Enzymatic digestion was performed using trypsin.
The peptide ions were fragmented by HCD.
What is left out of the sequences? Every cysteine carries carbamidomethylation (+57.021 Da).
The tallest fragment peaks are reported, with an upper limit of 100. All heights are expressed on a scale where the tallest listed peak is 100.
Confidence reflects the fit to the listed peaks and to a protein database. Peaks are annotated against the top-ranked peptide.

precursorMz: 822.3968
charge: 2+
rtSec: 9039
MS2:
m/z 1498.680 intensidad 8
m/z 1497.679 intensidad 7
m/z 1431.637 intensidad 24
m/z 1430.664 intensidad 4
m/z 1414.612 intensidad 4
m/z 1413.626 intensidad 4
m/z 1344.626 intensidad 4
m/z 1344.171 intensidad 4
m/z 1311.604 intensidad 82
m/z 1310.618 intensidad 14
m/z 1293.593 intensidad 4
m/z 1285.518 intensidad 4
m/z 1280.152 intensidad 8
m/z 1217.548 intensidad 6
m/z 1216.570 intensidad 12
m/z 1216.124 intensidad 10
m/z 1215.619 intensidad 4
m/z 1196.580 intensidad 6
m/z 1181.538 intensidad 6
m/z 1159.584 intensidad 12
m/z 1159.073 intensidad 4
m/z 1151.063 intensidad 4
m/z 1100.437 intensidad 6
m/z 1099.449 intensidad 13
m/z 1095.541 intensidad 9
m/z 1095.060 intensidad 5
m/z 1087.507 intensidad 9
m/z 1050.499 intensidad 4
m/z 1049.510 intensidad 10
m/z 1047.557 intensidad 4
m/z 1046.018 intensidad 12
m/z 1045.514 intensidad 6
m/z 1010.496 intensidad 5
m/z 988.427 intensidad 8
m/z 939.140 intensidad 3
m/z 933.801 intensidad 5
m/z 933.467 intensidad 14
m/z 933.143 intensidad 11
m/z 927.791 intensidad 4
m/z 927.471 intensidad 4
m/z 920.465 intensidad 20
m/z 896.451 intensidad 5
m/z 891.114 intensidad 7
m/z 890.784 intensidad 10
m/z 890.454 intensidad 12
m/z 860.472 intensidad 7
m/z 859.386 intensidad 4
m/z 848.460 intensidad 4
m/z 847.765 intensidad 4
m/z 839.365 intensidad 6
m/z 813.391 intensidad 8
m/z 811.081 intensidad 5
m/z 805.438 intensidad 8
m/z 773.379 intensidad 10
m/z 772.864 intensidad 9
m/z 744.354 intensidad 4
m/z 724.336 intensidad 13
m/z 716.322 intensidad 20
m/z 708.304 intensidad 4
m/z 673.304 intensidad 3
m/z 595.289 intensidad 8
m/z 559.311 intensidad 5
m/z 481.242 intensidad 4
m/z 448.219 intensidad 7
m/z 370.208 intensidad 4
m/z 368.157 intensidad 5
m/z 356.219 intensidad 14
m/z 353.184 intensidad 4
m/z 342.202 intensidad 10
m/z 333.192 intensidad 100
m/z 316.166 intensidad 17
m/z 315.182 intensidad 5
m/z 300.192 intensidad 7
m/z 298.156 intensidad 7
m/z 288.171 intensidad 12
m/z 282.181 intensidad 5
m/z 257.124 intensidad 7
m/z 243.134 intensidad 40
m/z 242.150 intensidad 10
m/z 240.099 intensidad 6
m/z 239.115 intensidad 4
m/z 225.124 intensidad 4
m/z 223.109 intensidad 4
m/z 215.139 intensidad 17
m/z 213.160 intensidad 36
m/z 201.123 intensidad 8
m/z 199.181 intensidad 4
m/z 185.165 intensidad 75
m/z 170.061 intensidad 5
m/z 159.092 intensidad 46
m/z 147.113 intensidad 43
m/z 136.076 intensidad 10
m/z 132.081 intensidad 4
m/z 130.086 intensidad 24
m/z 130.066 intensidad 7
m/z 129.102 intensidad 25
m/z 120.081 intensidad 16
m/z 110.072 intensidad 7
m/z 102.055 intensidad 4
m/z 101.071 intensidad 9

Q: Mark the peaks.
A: {"147.113": "y1", "333.192": "y2", "448.219": "y3", "595.289": "y4", "724.336": "y5", "839.365": "y6", "1181.538": "y8", "1431.637": "y10", "716.322": "y10 2+", "772.864": "y11 2+", "213.160": "b2", "300.192": "b3", "805.438": "b6", "920.465": "b7", "1049.510": "b8", "1196.580": "b9", "1311.604": "b10", "1497.679": "b11", "129.102": "y1-H2O", "130.086": "y1-NH3", "315.182": "y2-H2O", "316.166": "y2-NH3", "1413.626": "y10-H2O", "1414.612": "y10-NH3", "282.181": "b3-H2O", "1293.593": "b10-H2O", "185.165": "a2", "813.391": "precursor-H2O 2+", "201.123": "internal-IS", "102.055": "Imm-E", "120.081": "Imm-F", "136.076": "Imm-Y", "159.092": "Imm-W", "1498.680": "b11 13C"}

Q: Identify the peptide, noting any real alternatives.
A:
  VISYWRN[+0.9840]EFDWK (confidence 0.99)

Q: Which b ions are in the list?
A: b2, b3, b6, b7, b8, b9, b10 and b11.